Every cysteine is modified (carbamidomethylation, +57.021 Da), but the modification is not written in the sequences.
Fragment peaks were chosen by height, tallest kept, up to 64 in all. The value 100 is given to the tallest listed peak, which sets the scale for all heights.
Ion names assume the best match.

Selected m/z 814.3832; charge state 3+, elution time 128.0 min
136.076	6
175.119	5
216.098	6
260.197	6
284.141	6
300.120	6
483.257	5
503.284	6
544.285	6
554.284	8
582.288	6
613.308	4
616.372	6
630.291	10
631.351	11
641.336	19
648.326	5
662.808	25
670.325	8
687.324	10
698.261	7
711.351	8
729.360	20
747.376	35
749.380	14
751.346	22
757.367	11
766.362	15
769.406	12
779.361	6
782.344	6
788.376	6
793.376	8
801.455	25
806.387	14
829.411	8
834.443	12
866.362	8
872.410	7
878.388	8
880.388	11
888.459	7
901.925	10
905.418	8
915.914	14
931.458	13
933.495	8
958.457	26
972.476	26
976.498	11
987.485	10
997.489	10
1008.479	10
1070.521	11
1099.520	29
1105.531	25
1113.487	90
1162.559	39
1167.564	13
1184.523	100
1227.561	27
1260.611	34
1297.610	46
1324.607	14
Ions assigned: 260.20 y(2) +IK; 503.28 y(4) +QD; 616.37 y(5) +L; 834.44 y(7) +M[Oxidation]A; 997.49 y(8) +Y; 1227.56 y(10) +DD; 1324.61 y(11) +P; 662.81 y(11)^2; 216.10 b(3) +GTG; 747.38 b(8); 931.46 b(10) +PS; 1260.61 y(11)-CH4SO; 630.29 b(7)-H2O; 729.36 b(8)-H2O; 1099.52 b(12)-H2O; 300.12 int. PSD; 136.08 immonium Y
Sequence: GTGVVM[Oxidation]SVPSDAPDDYM[Oxidation]ALQDIK 0.90
Modifications: oxidation on M6 and oxidation on M17
Monoisotopic mass: 2440.1138 Da
Matched intensity: 26%
Backbone bonds with an ion: 10 of 22
Neutral mass: 2440.128 Da

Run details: The study covers Homo sapiens and Toxoplasma gondii RH. Cleavage enzyme: trypsin. Source instrument: Q Exactive HF.